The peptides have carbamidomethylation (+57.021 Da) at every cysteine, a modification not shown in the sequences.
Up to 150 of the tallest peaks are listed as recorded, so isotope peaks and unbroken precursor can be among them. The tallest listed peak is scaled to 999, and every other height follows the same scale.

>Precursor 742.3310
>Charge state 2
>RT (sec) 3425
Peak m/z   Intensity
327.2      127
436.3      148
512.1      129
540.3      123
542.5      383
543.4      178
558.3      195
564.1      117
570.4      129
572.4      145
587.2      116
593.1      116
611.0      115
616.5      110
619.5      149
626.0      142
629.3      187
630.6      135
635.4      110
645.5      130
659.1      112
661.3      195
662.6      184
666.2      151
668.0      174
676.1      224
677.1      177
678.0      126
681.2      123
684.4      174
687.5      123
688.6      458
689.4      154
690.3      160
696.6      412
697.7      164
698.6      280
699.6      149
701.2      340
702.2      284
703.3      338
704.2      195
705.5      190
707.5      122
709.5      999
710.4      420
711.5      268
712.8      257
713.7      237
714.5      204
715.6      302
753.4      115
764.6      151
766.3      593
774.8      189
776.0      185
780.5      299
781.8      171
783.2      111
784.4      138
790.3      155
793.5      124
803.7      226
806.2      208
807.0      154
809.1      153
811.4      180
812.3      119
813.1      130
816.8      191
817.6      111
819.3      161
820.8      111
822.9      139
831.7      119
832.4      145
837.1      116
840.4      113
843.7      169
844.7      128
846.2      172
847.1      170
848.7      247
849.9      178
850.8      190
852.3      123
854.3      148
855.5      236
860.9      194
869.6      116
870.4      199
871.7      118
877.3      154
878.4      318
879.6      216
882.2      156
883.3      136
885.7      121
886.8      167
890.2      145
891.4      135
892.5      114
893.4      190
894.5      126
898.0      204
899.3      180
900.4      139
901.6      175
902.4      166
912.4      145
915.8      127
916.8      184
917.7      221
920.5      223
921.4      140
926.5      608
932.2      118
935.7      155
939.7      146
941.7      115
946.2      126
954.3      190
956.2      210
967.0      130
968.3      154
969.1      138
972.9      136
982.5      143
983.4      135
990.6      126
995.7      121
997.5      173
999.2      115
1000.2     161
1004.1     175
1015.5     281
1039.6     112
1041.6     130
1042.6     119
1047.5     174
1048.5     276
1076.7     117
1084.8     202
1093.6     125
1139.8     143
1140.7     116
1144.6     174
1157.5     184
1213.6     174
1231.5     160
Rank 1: NLVCACPSIESYA
Est. probability: 0.90
Other possibilities: none in contention
Molecular formula: C62H98N16O22S2 | Calculated monoisotopic mass: 1482.6483 Da | Precursor mass error: -0.6 ppm | Intensity explained: 10% | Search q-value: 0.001 | Residues whose order the peaks leave open: N1-V3, C4-A5, P7-I9, Y12-A13
Ions assigned: b3 = 327.2, b5-H2O = 540.3, b5 = 558.3, y7 = 766.3, y8 = 926.5, y9 or b9-H2O = 997.5, b9 = 1015.5, b10 = 1144.6, y10 = 1157.5, b11-H2O = 1213.6, b11 = 1231.5

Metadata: Protein cleavage by trypsin. Low-resolution MS/MS; allow 0.5 m/z on fragment masses.